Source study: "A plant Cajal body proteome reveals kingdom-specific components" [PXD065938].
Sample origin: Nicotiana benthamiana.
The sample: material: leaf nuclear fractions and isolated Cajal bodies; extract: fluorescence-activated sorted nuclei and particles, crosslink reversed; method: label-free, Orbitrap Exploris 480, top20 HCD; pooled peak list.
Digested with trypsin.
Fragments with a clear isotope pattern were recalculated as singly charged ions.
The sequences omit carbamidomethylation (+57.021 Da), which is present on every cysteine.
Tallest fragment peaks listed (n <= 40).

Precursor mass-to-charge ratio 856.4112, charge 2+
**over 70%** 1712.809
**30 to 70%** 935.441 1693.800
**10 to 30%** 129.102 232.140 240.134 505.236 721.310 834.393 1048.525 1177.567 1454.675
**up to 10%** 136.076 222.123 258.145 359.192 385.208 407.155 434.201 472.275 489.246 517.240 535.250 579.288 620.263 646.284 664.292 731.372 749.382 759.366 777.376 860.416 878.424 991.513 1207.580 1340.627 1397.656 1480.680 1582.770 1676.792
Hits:
1. EKGGYEITITDASDGR - 99%
Mods: none; Precursor error: +1.0 ppm; Cleavages seen: 13 of 15
Peak labels:
  136.08 Imm-Y
  232.14 y2
  240.13 b2-H2O
  258.15 b2
  407.16 GGYE internal
  434.20 y4
  505.24 y5
  517.24 b5-H2O
  535.25 b5
  620.26 y6
  646.28 b6-H2O
  664.29 b6
  721.31 y7
  749.38 a7
  759.37 b7-H2O
  777.38 b7
  834.39 y8
  860.42 b8-H2O
  878.42 b8
  935.44 y9
  991.51 b9
  1048.53 y10
  1177.57 y11
  1207.58 b11
  1340.63 y12
  1397.66 y13
  1454.68 y14
  1480.68 b14
  1582.77 y15